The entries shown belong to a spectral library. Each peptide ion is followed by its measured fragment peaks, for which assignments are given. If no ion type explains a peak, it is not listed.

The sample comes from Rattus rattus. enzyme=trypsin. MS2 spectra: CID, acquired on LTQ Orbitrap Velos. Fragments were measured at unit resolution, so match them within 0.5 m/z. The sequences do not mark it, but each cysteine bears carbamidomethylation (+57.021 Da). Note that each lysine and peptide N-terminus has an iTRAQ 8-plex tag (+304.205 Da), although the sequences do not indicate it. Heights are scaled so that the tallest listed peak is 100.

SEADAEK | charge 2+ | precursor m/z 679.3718
mz: 707.43, int: 100.0 <b4>
mz: 651.50, int: 98.3 <y3>
mz: 451.39, int: 55.8 <y1>
mz: 907.53, int: 50.2 <b6>
mz: 837.55, int: 43.1 <y5>
mz: 521.34, int: 42.1 <b2>
mz: 708.48, int: 32.9 <b4 isotope>
mz: 966.60, int: 27.0 <y6>
mz: 652.52, int: 25.7 <y3 isotope>
mz: 592.46, int: 25.6 <b3>
mz: 766.51, int: 23.3 <y4>
mz: 778.48, int: 22.6 <b5>
mz: 838.62, int: 19.9 <y5 isotope>
mz: 908.50, int: 19.8 <b6 isotope>
mz: 967.58, int: 18.4 <y6 isotope>
mz: 392.35, int: 17.0 <b1>
mz: 562.39, int: 15.3 <y2-18>
mz: 580.43, int: 15.1 <y2>
mz: 503.34, int: 13.6 <b2-18>
Match probability: 99%

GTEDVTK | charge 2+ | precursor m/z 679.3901
mz: 707.40, int: 100.0 <b4>
mz: 651.46, int: 72.7 <y3>
mz: 806.46, int: 41.4 <b5>
mz: 552.31, int: 29.6 <y2>
mz: 451.34, int: 29.5 <y1>
mz: 766.54, int: 26.8 <y4>
mz: 592.32, int: 24.7 <b3>
mz: 708.38, int: 22.2 <b4 isotope>
mz: 362.40, int: 18.5 <b1>
mz: 907.52, int: 17.8 <b6>
mz: 996.57, int: 15.5 <y6>
mz: 889.55, int: 14.8 <b6-18>
mz: 895.57, int: 13.3 <y5>
mz: 807.59, int: 12.2 <b5 isotope>
mz: 652.46, int: 11.9 <y3 isotope>
mz: 463.30, int: 11.4 <b2>
mz: 445.37, int: 8.4 <b2-18>
mz: 890.56, int: 6.8 <b6-18 isotope>
mz: 908.55, int: 6.6 <b6 isotope>
mz: 564.46, int: 6.4 <a3>
mz: 896.59, int: 6.1 <y5 isotope>
mz: 767.59, int: 5.2 <y4 isotope>
Match probability: 99%

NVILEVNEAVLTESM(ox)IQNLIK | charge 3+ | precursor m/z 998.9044
mz: 1216.41, int: 100.0 <b19^2+>
mz: 451.40, int: 52.2 <y1>
mz: 1385.78, int: 39.0 <b10>
mz: 791.72, int: 29.8 <y4 or b12-18^2+>
mz: 1386.84, int: 25.5 <b10 isotope>
mz: 564.45, int: 23.8 <y2>
mz: 1498.88, int: 23.3 <b11>
mz: 972.72, int: 16.6 <b6>
mz: 1273.04, int: 16.5 <b20^2+>
mz: 1499.87, int: 15.9 <b11 isotope>
mz: 919.67, int: 15.6 <y5>
mz: 693.66, int: 13.0 <b10^2+>
mz: 608.57, int: 12.6 <b8^2+>
mz: 1286.77, int: 11.7 <b9>
mz: 873.62, int: 11.3 <b5>
mz: 631.46, int: 11.0 <b3>
mz: 1159.85, int: 10.6 <b18^2+>
mz: 902.68, int: 9.9 <y5-17>
mz: 744.64, int: 9.9 <b4>
mz: 1032.74, int: 9.5 <y6>
mz: 644.09, int: 9.4 <b9^2+>
mz: 1730.02, int: 9.3 <b13 isotope>
mz: 1599.87, int: 8.4 <b12>
mz: 1729.02, int: 8.3 <b13>
mz: 1266.82, int: 7.7 <y8>
mz: 452.38, int: 7.2 <y1 isotope>
mz: 677.62, int: 6.9 <y3>
mz: 1287.77, int: 6.8 <b9 isotope>
mz: 920.68, int: 6.7 <y5 isotope>
mz: 1179.76, int: 5.8 <y7>
mz: 1600.93, int: 5.1 <b12 isotope>
mz: 874.63, int: 4.8 <b5 isotope>
mz: 1086.71, int: 4.7 <b7>
mz: 518.36, int: 4.3 <b2>
mz: 1033.85, int: 4.1 <y6 isotope>
mz: 1496.82, int: 4.1 <y10>
mz: 1395.73, int: 3.9 <y9>
mz: 1497.87, int: 3.6 <y10 isotope>
mz: 419.34, int: 3.5 <b1>
mz: 565.45, int: 3.4 <y2 isotope>
mz: 1711.06, int: 3.3 <b13-18>
Match probability: 99%

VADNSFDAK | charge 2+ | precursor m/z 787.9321
mz: 522.37, int: 100.0 <y2>
mz: 1053.64, int: 84.3 <b7>
mz: 590.50, int: 72.7 <b3>
mz: 404.45, int: 66.5 <b1>
mz: 1171.67, int: 57.5 <y8>
mz: 985.66, int: 57.3 <y6>
mz: 451.45, int: 27.0 <y1>
mz: 1172.66, int: 23.7 <y8 isotope>
mz: 1054.66, int: 23.3 <b7 isotope>
mz: 986.76, int: 22.0 <y6 isotope>
mz: 376.54, int: 20.5 <a1>
mz: 1100.76, int: 17.8 <y7>
mz: 704.48, int: 17.5 <b4>
mz: 475.40, int: 16.7 <b2>
mz: 1124.78, int: 13.2 <b8>
mz: 871.57, int: 12.4 <y5>
mz: 523.37, int: 10.5 <y2 isotope>
mz: 1101.67, int: 10.1 <y7 isotope>
mz: 591.48, int: 9.6 <b3 isotope>
mz: 920.67, int: 8.4 <b6-18>
mz: 405.46, int: 8.3 <b1 isotope>
mz: 1125.71, int: 7.2 <b8 isotope>
mz: 637.51, int: 6.2 <y3>
mz: 853.66, int: 6.0 <y5-18>
mz: 687.43, int: 5.4 <b4-17>
mz: 938.63, int: 4.3 <b6>
mz: 686.46, int: 4.0 <b4-18>
mz: 872.51, int: 3.9 <y5 isotope>
mz: 476.56, int: 3.8 <b2 isotope>
Match probability: 99%

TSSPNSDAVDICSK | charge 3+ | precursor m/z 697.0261
mz: 538.30, int: 100.0 <y2>
mz: 451.42, int: 57.8 <y1>
mz: 926.52, int: 28.1 <y5>
mz: 406.27, int: 25.9 <b1>
mz: 811.51, int: 23.2 <y4>
mz: 580.40, int: 21.6 <b3>
mz: 582.38, int: 21.5 <b9^2+>
mz: 1064.58, int: 20.1 <b8>
mz: 539.30, int: 18.4 <y2 isotope>
mz: 532.62, int: 15.8 <b8^2+>
mz: 452.40, int: 14.8 <y1 isotope>
mz: 1278.62, int: 11.4 <b10>
mz: 493.32, int: 9.5 <b2>
mz: 1065.61, int: 9.4 <b8 isotope>
mz: 927.60, int: 9.3 <y5 isotope>
mz: 791.54, int: 8.2 <b5>
mz: 640.17, int: 8.0 <b10^2+>
mz: 562.33, int: 6.9 <b3-18>
mz: 407.33, int: 6.7 <b1 isotope>
mz: 1163.68, int: 5.4 <b9>
mz: 581.36, int: 5.1 <b3 isotope>
mz: 993.57, int: 4.9 <b7>
Match probability: 98%